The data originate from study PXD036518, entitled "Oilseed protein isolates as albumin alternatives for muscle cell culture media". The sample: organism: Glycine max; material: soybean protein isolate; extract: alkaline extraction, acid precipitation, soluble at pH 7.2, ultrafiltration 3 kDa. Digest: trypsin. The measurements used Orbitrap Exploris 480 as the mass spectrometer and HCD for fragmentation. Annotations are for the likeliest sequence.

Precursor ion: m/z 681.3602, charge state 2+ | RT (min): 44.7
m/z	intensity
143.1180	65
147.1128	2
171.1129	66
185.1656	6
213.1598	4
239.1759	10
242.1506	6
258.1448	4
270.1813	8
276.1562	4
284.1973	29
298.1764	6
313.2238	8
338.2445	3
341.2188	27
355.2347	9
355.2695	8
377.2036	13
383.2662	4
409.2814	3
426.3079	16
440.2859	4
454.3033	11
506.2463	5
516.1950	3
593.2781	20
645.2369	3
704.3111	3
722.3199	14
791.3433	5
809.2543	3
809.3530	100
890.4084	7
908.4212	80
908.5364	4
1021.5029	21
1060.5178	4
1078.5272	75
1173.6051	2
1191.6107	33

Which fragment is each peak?
143.1180 = a2; 147.1128 = y1; 171.1129 = b2; 185.1656 = int(VL-CO); 213.1598 = int(VL); 258.1448 = y2-H2O; 270.1813 = int(VLG); 276.1562 = y2; 284.1973 = b3; 313.2238 = a4; 341.2188 = b4; 377.2036 = y3; 383.2662 = int(VLGL); 426.3079 = a5; 454.3033 = b5; 506.2463 = y4; 593.2781 = y5; 704.3111 = y6-H2O; 722.3199 = y6; 791.3433 = y7-H2O; 809.3530 = y7; 890.4084 = y8-H2O; 908.4212 = y8; 1021.5029 = y9; 1060.5178 = y10-H2O; 1078.5272 = y10; 1173.6051 = y11-H2O; 1191.6107 = y11

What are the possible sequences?
AVLGLVSESETEK (near certain)

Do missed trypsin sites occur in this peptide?
Zero missed sites.

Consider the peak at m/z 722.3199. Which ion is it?
It is y6 at m/z 722.3199: the last 6 residues (ESETEK), charge 1+.

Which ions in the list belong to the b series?
b2, b3, b4 and b5.